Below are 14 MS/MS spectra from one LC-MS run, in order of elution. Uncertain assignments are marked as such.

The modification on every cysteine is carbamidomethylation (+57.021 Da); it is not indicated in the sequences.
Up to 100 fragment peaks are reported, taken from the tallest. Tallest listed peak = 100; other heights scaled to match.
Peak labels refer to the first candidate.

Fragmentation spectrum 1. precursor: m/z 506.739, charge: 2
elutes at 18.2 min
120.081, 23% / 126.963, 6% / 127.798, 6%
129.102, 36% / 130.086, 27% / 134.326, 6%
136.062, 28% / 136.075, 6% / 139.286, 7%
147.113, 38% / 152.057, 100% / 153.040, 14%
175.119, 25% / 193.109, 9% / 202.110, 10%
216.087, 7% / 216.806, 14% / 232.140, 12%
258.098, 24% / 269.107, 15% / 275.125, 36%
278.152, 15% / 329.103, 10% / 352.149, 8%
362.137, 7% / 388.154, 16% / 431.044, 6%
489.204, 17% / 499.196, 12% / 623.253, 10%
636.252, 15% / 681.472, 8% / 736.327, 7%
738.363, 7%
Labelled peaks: y1-18 at 129.102, y1-17 at 130.086, y1 at 147.113, b2 at 275.125, y2 at 278.152, MTE internal at 362.137, b3-18 at 388.154, b4-18 at 489.204, HMTE internal at 499.196, b5 at 636.252, y6 at 738.363
Proposed peptide: HHMTEVMK
Probability correct: 0.98
Alternative assignments: none
Modifications: none
From protein: GTP cyclohydrolase 1 (folE, B4ESX9)
Observed mass: 1011.463 Da

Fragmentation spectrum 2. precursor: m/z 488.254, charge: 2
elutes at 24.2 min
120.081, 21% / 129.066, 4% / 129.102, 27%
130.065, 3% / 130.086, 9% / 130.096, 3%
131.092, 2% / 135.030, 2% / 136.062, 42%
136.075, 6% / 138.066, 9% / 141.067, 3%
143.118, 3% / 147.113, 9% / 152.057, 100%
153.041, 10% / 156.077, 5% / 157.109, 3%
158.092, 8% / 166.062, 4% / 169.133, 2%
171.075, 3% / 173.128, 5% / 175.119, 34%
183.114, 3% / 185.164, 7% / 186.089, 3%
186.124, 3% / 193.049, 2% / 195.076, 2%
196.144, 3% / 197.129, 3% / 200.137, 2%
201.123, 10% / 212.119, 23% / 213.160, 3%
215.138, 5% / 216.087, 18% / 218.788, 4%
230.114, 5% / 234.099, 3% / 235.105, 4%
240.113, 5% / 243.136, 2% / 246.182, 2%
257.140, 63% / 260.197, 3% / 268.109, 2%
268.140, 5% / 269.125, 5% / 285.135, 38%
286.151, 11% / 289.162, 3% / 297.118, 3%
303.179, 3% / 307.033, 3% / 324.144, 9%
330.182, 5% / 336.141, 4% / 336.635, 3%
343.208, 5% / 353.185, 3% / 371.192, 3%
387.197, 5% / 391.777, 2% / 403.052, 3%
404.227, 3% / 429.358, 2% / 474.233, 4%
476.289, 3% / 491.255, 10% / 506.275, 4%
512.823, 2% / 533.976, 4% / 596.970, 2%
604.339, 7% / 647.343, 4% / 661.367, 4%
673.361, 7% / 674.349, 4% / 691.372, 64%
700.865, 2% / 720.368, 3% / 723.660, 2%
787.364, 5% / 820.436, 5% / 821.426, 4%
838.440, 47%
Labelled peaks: imm F at 120.081, y1-18 at 157.109, y1-17 at 158.092, SL-28 internal at 173.128, y1 at 175.119, SL-18 internal at 183.114, SL internal at 201.123, TQ internal at 230.114, a2 at 257.140, b2 at 285.135, y2-17 at 286.151, y2 at 303.179, y3-17 at 387.197, y3 at 404.227, y4-17 at 474.233, y4 at 491.255, y5 at 604.339, y6-18 at 673.361, y6-17 at 674.349, y6 at 691.372, y7-18 at 820.436, y7 at 838.440
Proposed peptide: HFSLSTQR
Probability correct: 0.99
Alternative assignments: none
Modifications: none
From protein: Lipopolysaccharide heptosyltransferase 2 (waaF, B4F131)
Observed mass: 974.493 Da

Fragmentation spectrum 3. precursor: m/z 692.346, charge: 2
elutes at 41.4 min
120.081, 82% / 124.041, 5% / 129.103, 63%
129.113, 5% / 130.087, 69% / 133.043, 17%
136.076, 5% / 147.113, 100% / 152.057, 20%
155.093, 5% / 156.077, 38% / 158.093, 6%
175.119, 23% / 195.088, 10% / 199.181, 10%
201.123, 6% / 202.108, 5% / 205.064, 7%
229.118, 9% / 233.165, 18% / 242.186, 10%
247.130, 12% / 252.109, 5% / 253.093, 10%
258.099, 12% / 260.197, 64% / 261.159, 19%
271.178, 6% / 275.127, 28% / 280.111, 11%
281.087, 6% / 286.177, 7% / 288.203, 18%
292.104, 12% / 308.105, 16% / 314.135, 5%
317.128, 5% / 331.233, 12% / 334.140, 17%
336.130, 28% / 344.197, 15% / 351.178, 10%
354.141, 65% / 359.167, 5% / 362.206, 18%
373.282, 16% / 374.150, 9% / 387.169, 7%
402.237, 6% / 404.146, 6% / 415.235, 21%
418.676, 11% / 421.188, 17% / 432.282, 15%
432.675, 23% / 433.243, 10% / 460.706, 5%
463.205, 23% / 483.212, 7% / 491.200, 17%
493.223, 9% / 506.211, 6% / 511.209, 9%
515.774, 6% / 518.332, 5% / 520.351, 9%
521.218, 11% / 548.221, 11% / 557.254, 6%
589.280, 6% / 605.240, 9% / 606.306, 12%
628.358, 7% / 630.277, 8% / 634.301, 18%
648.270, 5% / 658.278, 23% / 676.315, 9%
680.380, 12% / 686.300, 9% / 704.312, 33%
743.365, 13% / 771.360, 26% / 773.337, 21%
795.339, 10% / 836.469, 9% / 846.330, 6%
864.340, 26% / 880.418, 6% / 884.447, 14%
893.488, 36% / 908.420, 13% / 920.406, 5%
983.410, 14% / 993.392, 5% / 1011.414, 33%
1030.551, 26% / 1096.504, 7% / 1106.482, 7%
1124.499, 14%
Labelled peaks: imm F at 120.081, y1-18 at 129.103, y1-17 at 130.087, imm C(cam) at 133.043, y1 at 147.113, HG internal at 195.088, FL-28 internal at 233.165, y2-18 at 242.186, HH-28 internal at 247.130, HGG internal at 252.109, DH internal at 253.093, y2 at 260.197, FL internal at 261.159, HH internal at 275.127, CF-28 internal at 280.111, CF internal at 308.105, GVC internal at 317.128, b3-18 at 336.130, HGGV internal at 351.178, b3 at 354.141, y3 at 373.282, GGVC internal at 374.150, CFL internal at 421.188, b8(2+) at 432.675, a4 at 463.205, b4 at 491.200, b9(2+) at 506.211, y9(2+) at 515.774, y4 at 520.351, b5 at 548.221, b6 at 605.240, a7 at 676.315, y5 at 680.380, b7-18 at 686.300, b7 at 704.312, y7 at 836.469, b8-18 at 846.330, b8 at 864.340, y8 at 893.488, a9 at 983.410, b9-18 at 993.392, b9 at 1011.414, y9 at 1030.551, a10 at 1096.504, b10-18 at 1106.482, b10 at 1124.499
Proposed peptide: TDHHGGVCFLIK
Probability correct: 0.99
Alternative assignments: none
Modifications: only the fixed ones
From protein: tRNA/rRNA methyltransferase (PMI0401, B4EUY2)
Observed mass: 1382.677 Da

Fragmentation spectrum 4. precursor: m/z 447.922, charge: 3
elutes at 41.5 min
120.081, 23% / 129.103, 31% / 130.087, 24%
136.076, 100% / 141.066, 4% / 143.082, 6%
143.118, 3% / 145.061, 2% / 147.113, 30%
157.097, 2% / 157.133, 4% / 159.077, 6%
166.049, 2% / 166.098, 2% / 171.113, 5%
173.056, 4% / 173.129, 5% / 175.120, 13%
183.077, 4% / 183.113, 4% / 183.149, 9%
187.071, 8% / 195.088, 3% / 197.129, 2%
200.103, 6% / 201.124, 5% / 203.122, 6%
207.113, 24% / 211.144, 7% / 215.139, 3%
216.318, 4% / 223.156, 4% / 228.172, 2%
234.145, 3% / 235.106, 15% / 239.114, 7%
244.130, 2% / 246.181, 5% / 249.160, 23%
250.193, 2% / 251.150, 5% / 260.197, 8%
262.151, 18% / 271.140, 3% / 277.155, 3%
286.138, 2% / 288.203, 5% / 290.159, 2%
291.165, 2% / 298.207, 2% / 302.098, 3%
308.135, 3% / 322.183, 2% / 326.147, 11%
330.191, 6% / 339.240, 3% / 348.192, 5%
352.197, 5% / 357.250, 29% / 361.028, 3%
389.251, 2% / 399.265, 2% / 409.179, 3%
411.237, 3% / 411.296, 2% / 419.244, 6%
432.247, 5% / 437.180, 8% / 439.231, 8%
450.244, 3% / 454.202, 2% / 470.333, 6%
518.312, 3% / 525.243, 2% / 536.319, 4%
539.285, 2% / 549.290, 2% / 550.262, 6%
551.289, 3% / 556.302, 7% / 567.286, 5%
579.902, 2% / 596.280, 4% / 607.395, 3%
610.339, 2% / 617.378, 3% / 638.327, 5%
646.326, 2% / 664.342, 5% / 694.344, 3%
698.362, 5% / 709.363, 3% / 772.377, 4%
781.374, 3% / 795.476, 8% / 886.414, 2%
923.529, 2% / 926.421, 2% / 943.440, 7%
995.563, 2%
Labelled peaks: y1-18 at 129.103, y1-17 at 130.087, imm Y at 136.076, y1 at 147.113, a2 at 249.160, y2 at 260.197, AAQ internal at 271.140, b2 at 277.155, STH-18 internal at 308.135, STH internal at 326.147, y3-18 at 339.240, b3 at 348.192, THL internal at 352.197, y3 at 357.250, STHL internal at 439.231, QSTH internal at 454.202, y4 at 470.333, y5 at 607.395, y7 at 795.476, y8 at 923.529
Proposed peptide: IYAAQSTHLPLK
Probability correct: 0.99
Alternative assignments: none
Modifications: none
From protein: Protein translocase subunit SecY (secY, B4F1K4)
Observed mass: 1340.744 Da

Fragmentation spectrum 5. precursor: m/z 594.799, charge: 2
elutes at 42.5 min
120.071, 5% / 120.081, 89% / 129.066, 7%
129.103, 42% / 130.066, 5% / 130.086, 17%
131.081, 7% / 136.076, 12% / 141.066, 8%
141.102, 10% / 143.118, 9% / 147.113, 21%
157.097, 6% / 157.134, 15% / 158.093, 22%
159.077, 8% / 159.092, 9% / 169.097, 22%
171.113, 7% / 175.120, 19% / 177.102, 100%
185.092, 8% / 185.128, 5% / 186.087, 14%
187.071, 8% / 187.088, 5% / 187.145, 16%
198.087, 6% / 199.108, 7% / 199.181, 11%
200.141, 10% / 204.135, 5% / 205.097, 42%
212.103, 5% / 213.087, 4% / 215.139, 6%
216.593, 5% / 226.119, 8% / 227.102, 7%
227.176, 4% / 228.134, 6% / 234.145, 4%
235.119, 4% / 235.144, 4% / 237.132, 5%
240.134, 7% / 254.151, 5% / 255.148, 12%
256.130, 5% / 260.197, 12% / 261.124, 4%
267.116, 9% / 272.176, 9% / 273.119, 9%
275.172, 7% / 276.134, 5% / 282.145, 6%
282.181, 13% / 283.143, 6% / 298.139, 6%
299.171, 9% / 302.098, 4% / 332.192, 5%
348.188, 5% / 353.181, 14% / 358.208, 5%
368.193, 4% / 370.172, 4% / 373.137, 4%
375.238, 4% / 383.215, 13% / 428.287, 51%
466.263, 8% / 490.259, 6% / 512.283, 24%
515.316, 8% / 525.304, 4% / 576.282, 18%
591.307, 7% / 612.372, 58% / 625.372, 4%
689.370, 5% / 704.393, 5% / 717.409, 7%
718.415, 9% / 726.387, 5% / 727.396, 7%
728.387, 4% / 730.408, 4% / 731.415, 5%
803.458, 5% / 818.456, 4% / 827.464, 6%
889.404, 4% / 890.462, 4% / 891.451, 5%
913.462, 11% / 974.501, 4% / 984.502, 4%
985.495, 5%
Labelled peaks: imm F at 120.081, y1-18 at 129.103, y1-17 at 130.086, y1 at 147.113, a2 at 177.102, b2-18 at 187.088, b2 at 205.097, SPA internal at 256.130, y2 at 260.197, b3 at 276.134, PSP internal at 282.145, PAL internal at 282.181, GED internal at 302.098, PSPA internal at 353.181, AGED internal at 373.137, y4 at 428.287, PSPAL internal at 466.263, y5 at 515.316, y6 at 612.372, y7 at 727.396, y9 at 913.462, y10 at 984.502
Proposed peptide: GFAGEDPSPALK
Probability correct: 0.99
Alternative assignments: none
Modifications: none
From protein: Malate dehydrogenase (mdh, B4F2A1)
Observed mass: 1187.583 Da
Likely co-fragmented peptide: SAGGIVLTGSAAGK (2+), giving b2 at 159.077, y2 at 204.135, b4 at 273.119, y3 at 275.172, y6 at 490.259, y7 at 591.307, y8 at 704.393, y9 at 803.458

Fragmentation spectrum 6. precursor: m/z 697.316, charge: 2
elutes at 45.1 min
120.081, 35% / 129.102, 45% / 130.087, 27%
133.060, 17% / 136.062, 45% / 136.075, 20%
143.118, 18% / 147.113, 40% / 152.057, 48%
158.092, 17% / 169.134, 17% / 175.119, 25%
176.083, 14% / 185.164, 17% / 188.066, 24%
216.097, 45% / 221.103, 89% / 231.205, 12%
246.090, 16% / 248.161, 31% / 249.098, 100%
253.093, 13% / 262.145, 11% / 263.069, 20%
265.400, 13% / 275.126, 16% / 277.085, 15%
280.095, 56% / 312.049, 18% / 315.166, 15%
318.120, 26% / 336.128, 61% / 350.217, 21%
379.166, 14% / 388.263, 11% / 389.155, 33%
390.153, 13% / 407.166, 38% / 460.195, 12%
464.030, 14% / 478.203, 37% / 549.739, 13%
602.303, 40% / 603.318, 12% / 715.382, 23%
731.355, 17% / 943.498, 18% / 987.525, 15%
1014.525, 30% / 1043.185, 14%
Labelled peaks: y1-18 at 129.102, y1-17 at 130.087, imm Y at 136.075, y1 at 147.113, a2 at 221.103, y2 at 248.161, b2 at 249.098, b3-18 at 318.120, b3 at 336.128, b4-18 at 389.155, b4 at 407.166, b5-18 at 460.195, b5 at 478.203
Proposed peptide: (pyro)-QHSAAYMNM(ox)LTK
Probability correct: 0.55
Alternative assignments: (pyro)-QHSAAYM(ox)NMLTK 0.40
These differ only in where the modification sits.
From protein: Inositol-1-monophosphatase (suhB, B4EZV1)
Observed mass: 1392.617 Da

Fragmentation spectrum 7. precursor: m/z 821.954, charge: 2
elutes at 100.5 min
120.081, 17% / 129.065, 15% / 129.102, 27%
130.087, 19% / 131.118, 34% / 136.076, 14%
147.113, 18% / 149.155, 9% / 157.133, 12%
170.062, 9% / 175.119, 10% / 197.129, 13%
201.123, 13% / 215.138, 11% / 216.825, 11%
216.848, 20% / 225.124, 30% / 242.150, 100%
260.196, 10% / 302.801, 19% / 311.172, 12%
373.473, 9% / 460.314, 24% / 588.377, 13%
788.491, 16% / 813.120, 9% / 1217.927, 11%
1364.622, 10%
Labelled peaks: y1-18 at 129.102, y1-17 at 130.087, y1 at 147.113, SL internal at 201.123, b2-17 at 225.124, b2 at 242.150, y2 at 260.196, y4 at 460.314, y5 at 588.377, y7 at 788.491
Proposed peptide: IQIEQNESLQSIIK
Probability correct: 0.90
Alternative assignments: none
Modifications: none
From protein: Phage protein (PMI3476, B4F2P3)
Observed mass: 1641.893 Da

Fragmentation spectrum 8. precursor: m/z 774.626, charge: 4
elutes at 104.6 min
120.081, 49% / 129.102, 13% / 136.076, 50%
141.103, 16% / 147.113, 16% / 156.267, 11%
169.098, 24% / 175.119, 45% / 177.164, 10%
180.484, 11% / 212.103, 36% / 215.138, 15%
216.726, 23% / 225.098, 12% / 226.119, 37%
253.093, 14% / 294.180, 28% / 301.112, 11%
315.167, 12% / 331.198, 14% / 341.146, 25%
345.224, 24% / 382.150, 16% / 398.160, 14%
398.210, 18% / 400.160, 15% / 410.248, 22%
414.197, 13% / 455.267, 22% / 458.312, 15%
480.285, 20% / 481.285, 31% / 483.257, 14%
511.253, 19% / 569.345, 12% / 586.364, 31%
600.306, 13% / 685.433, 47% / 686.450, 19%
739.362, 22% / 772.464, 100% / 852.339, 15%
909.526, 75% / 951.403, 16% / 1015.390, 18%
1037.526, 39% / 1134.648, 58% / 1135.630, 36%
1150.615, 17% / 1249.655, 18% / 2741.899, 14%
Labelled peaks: imm F at 120.081, imm Y at 136.076, AP-28 internal at 141.103, AP internal at 169.098, y1 at 175.119, PN internal at 212.103, HS internal at 225.098, PQ internal at 226.119, DH internal at 253.093, NEG internal at 301.112, SVQ internal at 315.167, PNE internal at 341.146, y3 at 345.224, b3-18 at 382.150, b3 at 400.160, NEGL internal at 414.197, y8(2+) at 455.267, y4 at 458.312, PNEGL internal at 511.253, y5-17 at 569.345, y5 at 586.364, y6 at 685.433, y7 at 772.464, b7 at 852.339, y8 at 909.526, b8-64 at 951.403, b8 at 1015.390, y10 at 1134.648, y11 at 1249.655
Proposed peptide: FDHGTM(ox)FYHAPNEGLIDPQHSVQIGIR
Probability correct: 0.90
Alternative assignments: none
Modifications: oxidation on M6
From protein: Agmatinase (speB, B4F1A3)
Observed mass: 3094.475 Da

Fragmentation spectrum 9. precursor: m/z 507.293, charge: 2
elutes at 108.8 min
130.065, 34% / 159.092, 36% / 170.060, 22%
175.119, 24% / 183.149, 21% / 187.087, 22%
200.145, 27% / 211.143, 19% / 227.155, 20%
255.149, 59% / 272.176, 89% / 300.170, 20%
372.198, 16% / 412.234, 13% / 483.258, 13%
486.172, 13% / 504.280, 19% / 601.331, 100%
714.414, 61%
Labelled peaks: imm W at 159.092, y1 at 175.119, LP-28 internal at 183.149, LP internal at 211.143, a2 at 272.176, b2 at 300.170, y4 at 504.280, y5 at 601.331, y6 at 714.414
Proposed peptide: WLLPLSER
Probability correct: 0.99
Alternative assignments: none
Modifications: none
From protein: Subunit of oxidoreductase (PMI0068, B4EU05)
Observed mass: 1012.571 Da

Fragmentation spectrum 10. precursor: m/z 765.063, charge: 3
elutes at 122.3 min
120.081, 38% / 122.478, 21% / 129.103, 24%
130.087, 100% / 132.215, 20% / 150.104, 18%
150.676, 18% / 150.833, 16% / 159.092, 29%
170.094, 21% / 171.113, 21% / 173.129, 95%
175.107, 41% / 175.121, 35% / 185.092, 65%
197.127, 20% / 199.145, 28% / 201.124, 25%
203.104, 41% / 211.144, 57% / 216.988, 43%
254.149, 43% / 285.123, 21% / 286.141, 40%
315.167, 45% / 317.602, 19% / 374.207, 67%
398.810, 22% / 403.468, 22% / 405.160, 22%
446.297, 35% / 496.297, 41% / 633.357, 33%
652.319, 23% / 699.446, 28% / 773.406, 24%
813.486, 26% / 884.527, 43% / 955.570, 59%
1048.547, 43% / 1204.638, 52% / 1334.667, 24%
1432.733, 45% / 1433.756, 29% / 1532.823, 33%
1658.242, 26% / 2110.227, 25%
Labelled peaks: a2 at 175.107, y1 at 175.121, b2-18 at 185.092, b2 at 203.104, b3-18 at 286.141, GGSI internal at 315.167, y4 at 496.297, y5 at 633.357, y9 at 1048.547, y11 at 1204.638, y13 at 1432.733
Proposed peptide: TTTSGGGSIVVEGVGNLMHHIAR
Probability correct: 0.90
Alternative assignments: none
Modifications: none
From protein: GTP pyrophosphokinase (relA, B4EUF3)
Observed mass: 2292.167 Da

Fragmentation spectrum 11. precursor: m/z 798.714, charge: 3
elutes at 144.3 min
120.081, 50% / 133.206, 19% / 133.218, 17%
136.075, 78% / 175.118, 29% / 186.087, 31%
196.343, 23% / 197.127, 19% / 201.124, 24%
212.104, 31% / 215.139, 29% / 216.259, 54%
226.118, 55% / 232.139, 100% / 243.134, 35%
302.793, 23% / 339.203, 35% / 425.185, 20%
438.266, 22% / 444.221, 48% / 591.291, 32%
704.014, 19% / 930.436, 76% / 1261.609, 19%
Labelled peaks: imm F at 120.081, imm Y at 136.075, y1 at 175.118, AN internal at 186.087, PN internal at 212.104, a2 at 215.139, PQ internal at 226.118, y2 at 232.139, b2 at 243.134, PQI internal at 339.203, y4 at 444.221, y5 at 591.291, y8 at 930.436
Proposed peptide: IESSDFPQIVANYPNQFPDGR
Probability correct: 0.90
Alternative assignments: none
Modifications: none
From protein: DNA-binding protein (PMI0154, B4EU92)
Observed mass: 2393.120 Da

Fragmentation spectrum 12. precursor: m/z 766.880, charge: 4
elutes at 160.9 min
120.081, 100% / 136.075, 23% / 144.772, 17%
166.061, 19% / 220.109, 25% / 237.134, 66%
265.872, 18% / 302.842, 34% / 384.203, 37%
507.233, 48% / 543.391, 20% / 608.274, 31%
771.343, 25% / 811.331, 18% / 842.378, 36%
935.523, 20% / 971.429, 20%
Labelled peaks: imm F at 120.081, imm Y at 136.075, b2 at 237.134, b3 at 384.203, y4 at 507.233, y5 at 608.274, y6 at 771.343, y7 at 842.378, y8 at 971.429
Proposed peptide: VHFISALHGSGVGNLFESIQEAYTCATR
Probability correct: 0.90
Alternative assignments: none
Modifications: only the fixed ones
From protein: GTPase Der (der, B4EZS9)
Observed mass: 3063.491 Da

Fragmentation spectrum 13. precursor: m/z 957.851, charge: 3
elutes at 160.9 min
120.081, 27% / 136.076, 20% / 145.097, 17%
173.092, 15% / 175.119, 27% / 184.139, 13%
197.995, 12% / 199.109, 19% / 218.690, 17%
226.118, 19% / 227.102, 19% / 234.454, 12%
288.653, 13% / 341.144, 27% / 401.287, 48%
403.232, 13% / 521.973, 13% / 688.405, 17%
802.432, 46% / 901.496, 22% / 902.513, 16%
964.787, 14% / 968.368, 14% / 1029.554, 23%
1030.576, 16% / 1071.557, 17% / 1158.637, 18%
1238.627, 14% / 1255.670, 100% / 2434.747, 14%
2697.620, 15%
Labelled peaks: imm F at 120.081, TA-28 internal at 145.097, TA internal at 173.092, y1 at 175.119, PE-28 internal at 199.109, PE internal at 227.102, PEN internal at 341.144, y3 at 401.287, y6 at 688.405, b7 at 802.432, b8 at 901.496, y9 at 1029.554, b10-18 at 1071.557, y11-17 at 1238.627, y11 at 1255.670
Proposed peptide: FPAVHHLVSTITAELPENLNATDLLR
Probability correct: 0.90
Alternative assignments: none
Modifications: none
From protein: Aminodeoxychorismate synthase component 1 (pabB, B4EYB9)
Observed mass: 2870.531 Da

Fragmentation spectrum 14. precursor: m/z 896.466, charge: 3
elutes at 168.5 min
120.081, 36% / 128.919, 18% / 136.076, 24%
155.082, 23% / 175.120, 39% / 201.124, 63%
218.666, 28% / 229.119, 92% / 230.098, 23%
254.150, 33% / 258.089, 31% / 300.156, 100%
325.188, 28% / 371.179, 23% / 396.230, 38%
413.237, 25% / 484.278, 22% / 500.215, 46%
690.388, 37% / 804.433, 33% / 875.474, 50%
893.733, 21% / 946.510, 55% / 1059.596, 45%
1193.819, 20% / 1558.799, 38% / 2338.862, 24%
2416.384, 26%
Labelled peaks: imm Y at 136.076, PG internal at 155.082, y1 at 175.120, a2 at 201.124, b2 at 229.119, PGV internal at 254.150, PC internal at 258.089, b3 at 300.156, NPL internal at 325.188, b4 at 413.237, b5 at 484.278, PCLE internal at 500.215, y6 at 690.388, y7 at 804.433, y8 at 875.474, y9 at 946.510, y10 at 1059.596, y14 at 1558.799
Proposed peptide: DLALAYSPGVAAPCLEIAANPLAAYR
Probability correct: 0.90
Alternative assignments: none
Modifications: only the fixed ones
From protein: NADP-dependent malic enzyme (maeB, B4EY66)
Observed mass: 2686.376 Da

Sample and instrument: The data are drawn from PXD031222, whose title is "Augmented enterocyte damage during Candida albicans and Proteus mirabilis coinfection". The study's record names Candida albicans and Proteus mirabilis HI4320. Digested with trypsin. The spectra were recorded on Q Exactive HF.